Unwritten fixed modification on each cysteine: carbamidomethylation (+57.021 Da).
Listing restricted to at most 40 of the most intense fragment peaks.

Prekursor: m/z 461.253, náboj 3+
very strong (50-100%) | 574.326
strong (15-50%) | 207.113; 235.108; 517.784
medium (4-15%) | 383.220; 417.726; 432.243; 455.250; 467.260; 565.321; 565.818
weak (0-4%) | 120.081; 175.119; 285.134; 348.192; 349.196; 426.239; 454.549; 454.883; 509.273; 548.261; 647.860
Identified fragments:
175.119 y1 +R
349.196 y5(2+)
417.726 y6(2+) +H
467.260 y7(2+) +V
517.784 y8(2+) +T
574.326 y9(2+) +L
383.220 y9(3+)
647.860 y10(2+) +F
432.243 y10(3+)
235.108 b2 +SF
348.192 b3 +L
509.273 y8-NH3(2+)
565.321 y9-H2O(2+)
565.818 y9-NH3(2+)
455.250 p-H2O(3+)
120.081 imm. F
Best hit: SFLTVHQRTHR [0.99]
Intensity explained: 83%; Bonds covered: 7 of 10; Observed mass: 1380.737 Da; Stretches of unproven order: Q7-H10

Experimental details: The sample: run type: standard. Frag. method: HCD. The sample consists of synthetic peptides.